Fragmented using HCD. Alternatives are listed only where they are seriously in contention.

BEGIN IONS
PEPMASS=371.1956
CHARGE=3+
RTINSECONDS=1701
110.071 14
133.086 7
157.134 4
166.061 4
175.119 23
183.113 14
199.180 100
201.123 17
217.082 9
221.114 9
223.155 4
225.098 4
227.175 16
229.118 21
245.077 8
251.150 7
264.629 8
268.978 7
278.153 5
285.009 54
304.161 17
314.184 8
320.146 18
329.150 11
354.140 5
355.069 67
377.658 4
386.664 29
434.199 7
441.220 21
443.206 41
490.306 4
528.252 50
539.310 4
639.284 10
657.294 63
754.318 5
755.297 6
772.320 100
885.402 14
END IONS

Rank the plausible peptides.
LILDESHER, probability 99%

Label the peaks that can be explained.
immonium H (110.071), y1+ (175.119), a2+ (199.180), internal-LD-CO (201.123), internal-ES (217.082), y3++ (221.114), internal-SH (225.098), b2+ (227.175), internal-LD (229.118), internal-DE (245.077), y4++ (264.629), y2+ (304.161), y5-H2O++ (320.146), y5++ (329.150), internal-ESH (354.140), y6-H2O++ (377.658), y6++ (386.664), y7-H2O++ (434.199), y3+ (441.220), y7++ (443.206), y4+ (528.252), y5-H2O+ (639.284), y5+ (657.294), y6-NH3+ (755.297), y6+ (772.320), y7+ (885.402)

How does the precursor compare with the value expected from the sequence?
Referenced to the computed m/z of 371.1963, the error is -1.8 ppm.